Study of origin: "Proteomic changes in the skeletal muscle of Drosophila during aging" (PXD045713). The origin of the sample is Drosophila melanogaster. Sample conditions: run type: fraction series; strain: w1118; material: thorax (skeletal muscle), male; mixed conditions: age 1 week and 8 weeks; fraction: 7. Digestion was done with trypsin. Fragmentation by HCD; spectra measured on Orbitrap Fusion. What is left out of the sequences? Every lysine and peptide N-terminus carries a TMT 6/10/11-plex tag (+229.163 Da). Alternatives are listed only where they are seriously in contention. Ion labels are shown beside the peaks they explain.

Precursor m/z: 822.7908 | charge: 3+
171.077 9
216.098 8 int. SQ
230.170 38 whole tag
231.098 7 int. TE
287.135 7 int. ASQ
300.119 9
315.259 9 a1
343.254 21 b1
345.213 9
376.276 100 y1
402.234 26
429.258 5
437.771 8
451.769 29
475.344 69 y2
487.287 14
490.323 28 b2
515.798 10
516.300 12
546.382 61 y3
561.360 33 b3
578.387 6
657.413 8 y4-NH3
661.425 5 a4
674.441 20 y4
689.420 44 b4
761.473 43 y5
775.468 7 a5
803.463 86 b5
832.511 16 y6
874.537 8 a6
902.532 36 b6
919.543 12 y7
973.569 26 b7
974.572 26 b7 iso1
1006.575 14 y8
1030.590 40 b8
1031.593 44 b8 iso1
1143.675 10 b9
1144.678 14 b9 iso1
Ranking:
* IFAQNVAGLSTESSASQAVK, 0.99
Modified residues: only the fixed ones | Chemical formula: C102[13C]8H182N26[15N]2O35 | Backbone bonds with an ion: 17 of 19 | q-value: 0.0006 | Protein match: Bent, isoform F (bt, D1YSG0) | Residues: 7619-7638 | Observed mass: 2465.351 Da | Residues the ladder does not order: S10-E12